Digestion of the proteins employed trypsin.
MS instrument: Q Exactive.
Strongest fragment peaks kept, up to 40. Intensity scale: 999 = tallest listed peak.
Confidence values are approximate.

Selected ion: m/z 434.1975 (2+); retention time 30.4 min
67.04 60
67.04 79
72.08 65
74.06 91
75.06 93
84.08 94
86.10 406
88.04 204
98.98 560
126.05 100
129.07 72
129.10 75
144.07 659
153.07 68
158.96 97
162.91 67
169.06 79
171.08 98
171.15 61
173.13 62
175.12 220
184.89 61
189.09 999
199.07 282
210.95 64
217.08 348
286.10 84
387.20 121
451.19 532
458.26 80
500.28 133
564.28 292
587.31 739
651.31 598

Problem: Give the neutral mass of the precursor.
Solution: M = (m/z − 1.00728) × 2 = 866.380 Da.

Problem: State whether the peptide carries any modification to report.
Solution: Yes. Reportable: oxidation on M5.

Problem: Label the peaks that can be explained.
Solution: 74.06 (Imm-T) | 86.10 (Imm-L/I) | 88.04 (a1) | 175.12 (y1) | 189.09 (a2) | 199.07 (b2-H2O) | 217.08 (b2) | 286.10 (b3-H2O) | 387.20 (y3-CH4SO) | 451.19 (y3) | 500.28 (y4-CH4SO) | 564.28 (y4) | 587.31 (y5-CH4SO) | 651.31 (y5)

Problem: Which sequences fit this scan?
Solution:
#1 DTSLM[Oxidation]ER (confidence 99%)

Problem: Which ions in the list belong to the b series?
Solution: b2.

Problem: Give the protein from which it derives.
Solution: V-type proton ATPase catalytic subunit A (VMA1, P17255), residues 515 to 521.

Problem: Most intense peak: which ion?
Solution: The annotation at m/z 189.09 is a2, which stands for the first 2 residues (DT), charge 1+, minus CO.